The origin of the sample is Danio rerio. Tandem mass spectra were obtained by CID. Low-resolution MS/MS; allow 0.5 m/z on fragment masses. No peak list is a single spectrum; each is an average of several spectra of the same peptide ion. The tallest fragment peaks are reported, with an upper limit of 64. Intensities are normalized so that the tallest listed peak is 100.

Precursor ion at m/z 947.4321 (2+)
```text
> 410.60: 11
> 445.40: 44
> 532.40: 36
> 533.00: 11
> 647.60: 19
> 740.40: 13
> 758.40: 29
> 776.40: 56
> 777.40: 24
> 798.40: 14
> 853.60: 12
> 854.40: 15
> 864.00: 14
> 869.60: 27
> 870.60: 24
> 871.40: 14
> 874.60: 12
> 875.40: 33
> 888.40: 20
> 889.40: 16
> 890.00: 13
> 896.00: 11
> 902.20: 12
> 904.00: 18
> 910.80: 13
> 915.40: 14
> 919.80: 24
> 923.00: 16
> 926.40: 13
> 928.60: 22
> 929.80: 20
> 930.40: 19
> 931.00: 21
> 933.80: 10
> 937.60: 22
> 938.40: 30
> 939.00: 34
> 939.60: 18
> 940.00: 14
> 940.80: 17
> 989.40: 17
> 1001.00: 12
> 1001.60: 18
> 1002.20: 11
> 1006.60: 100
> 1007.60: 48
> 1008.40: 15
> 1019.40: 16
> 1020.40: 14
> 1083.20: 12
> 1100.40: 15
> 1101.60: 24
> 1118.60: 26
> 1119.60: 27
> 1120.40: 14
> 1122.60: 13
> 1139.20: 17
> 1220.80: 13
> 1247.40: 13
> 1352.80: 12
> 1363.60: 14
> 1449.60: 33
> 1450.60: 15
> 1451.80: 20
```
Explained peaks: y4 (445.40), y5 (532.40), y6 (647.60), y7 (776.40), y8 (875.40), y9 (1006.60), y10 (1119.60), y11 (1220.80), b8 (888.40), b9 (1019.40), b10 (1118.60), b13 (1449.60), b9-18 (1001.60), b7-17 or y7-18 (758.40), b10-17 or y10-18 (1101.60), precursor-18^2 (938.40), y7 iso1 (777.40), y9 iso1 (1007.60), y10 iso1 (1120.40), b13 iso1 (1450.60)
Sequence: ADINEMTIMVEDSPSNK (prob. 99%)
Theoretical neutral mass: 1892.8496 Da; Matched intensity: 47%; Bond coverage: 8 of 16; Protein match: Kelch-like protein 31 (klhl31, Q6Q7X9)